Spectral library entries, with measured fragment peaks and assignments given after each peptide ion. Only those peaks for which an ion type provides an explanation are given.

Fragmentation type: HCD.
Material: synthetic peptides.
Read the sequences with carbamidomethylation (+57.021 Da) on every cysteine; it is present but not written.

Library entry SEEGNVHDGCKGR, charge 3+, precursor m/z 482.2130
189.087 100 a2
110.071 77 imm(H)
577.284 63 y5
415.191 61 y7 2+
692.318 57 y6
829.375 56 y7
175.118 41 y1
217.083 37 b2
614.777 23 y11 2+
605.771 21 y11-H2O 2+
406.181 21 y7-H2O 2+
550.251 19 y10 2+
112.086 18 imm(R-NH3)
283.104 17 int. EGN-H2O
102.054 17 imm(E)
232.141 16 y2
301.114 16 int. EGN
670.296 14 y12-H2O 2+
464.730 11 y8 2+
521.747 11 y9 2+
Posterior probability: 0.99

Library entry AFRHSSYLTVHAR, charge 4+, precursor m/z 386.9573
110.071 100 imm(H)
136.076 95 imm(Y)
383.215 69 y3
175.119 64 y1
246.156 61 y2
583.331 50 y5
120.081 43 imm(F)
192.111 34 y3 2+
334.666 29 b6-H2O 2+
482.284 28 y4
223.108 24 int. SY-CO
375.214 22 b3
366.188 19 y3-NH3
209.103 19 int. HA
696.415 19 y6
686.335 17 b6
849.399 16 b7
821.403 15 a7
343.672 14 b6 2+
191.118 13 a2
668.327 13 b6-H2O
512.273 12 b4
173.128 11 int. TV-CO
425.204 11 b7 2+
112.087 11 imm(R-NH3)
416.199 10 b7-H2O 2+
300.156 10 b5 2+
158.092 9 y1-NH3
237.135 9 int. VH
256.640 8 b4 2+
229.130 8 y2-NH3
304.177 8 int. FR
338.182 8 int. TVH
291.151 7 b5-H2O 2+
201.123 7 int. TV
181.110 6 int. HA-CO
251.101 6 int. SY
Posterior probability: 0.99